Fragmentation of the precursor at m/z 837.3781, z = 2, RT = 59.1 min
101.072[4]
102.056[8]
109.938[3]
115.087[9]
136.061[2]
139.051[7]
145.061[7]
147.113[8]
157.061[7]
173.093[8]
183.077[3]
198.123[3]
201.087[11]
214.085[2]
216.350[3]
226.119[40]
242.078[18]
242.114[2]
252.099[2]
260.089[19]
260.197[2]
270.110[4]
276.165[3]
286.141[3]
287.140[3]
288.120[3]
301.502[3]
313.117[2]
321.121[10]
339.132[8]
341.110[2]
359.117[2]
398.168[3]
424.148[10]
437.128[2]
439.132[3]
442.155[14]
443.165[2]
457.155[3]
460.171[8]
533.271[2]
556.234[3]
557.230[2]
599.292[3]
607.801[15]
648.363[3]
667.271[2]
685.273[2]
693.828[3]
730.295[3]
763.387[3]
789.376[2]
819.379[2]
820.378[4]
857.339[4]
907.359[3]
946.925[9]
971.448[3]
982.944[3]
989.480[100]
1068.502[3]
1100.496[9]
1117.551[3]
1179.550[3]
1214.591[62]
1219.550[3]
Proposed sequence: EASD(cam)PQPEDTESALK
Probability: 90%
PTMs: carbamidomethylation on D4; Chemical formula: C68H108N18O31; Matched intensity: 71%; Bonds covered: 9 of 14; Stretches of unproven order: E1-A2, P7-E8, T10-A13
Interpreted peaks:
y1: 147.113
y2: 260.197
y6: 648.363
y7: 763.387
y9: 989.480
y10: 1117.551
y11: 1214.591
y11++: 607.801
y12++: 693.828
b2: 201.087
b3: 288.120
b4: 460.171
b5: 557.230
b6: 685.273
y10-NH3: 1100.496
y11-NH3++: 599.292
b2-H2O: 183.077
b3-H2O: 270.110
b4-H2O: 442.155
b6-H2O: 667.271
a1: 102.056
a2: 173.093
internal-PQ-CO: 198.123
internal-PQ: 226.119
internal-SD(cam)-H2O: 242.078
internal-SD(cam): 260.089
internal-D(cam)PQ: 398.168
immonium Q: 101.072

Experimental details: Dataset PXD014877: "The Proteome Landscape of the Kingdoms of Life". The sample: organism: Gallus gallus; fraction: high-pH fraction 7. Protease for the digest: trypsin. Acquisition details: instrument Q Exactive, fragmentation HCD.